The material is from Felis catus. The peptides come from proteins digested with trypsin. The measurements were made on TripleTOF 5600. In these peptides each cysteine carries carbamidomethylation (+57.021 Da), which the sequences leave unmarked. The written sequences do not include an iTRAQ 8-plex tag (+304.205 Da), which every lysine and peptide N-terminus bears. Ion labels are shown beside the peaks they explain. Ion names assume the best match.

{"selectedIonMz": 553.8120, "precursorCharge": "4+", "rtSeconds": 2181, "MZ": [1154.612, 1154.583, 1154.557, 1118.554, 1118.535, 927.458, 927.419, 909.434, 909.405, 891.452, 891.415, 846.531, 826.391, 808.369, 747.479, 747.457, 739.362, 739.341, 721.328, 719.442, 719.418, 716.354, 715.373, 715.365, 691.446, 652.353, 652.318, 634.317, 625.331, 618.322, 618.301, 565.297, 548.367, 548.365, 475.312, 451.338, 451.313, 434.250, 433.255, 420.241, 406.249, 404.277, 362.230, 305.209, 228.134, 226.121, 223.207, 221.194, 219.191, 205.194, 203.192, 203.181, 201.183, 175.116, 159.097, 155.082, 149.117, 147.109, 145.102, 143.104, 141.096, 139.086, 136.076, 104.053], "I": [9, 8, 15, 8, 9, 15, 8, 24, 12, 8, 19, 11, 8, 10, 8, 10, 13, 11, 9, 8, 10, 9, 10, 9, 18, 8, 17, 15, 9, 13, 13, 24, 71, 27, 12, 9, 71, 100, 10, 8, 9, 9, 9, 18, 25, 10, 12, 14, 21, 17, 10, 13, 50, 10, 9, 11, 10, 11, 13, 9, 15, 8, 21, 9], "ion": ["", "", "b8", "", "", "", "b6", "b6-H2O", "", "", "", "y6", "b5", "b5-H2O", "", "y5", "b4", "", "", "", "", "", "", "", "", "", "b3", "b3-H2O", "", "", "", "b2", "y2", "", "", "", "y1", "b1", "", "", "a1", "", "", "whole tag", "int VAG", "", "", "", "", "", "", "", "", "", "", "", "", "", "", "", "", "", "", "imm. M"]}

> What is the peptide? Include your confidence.
#1 EMSSSTLNLVVAGAPK, probability 0.99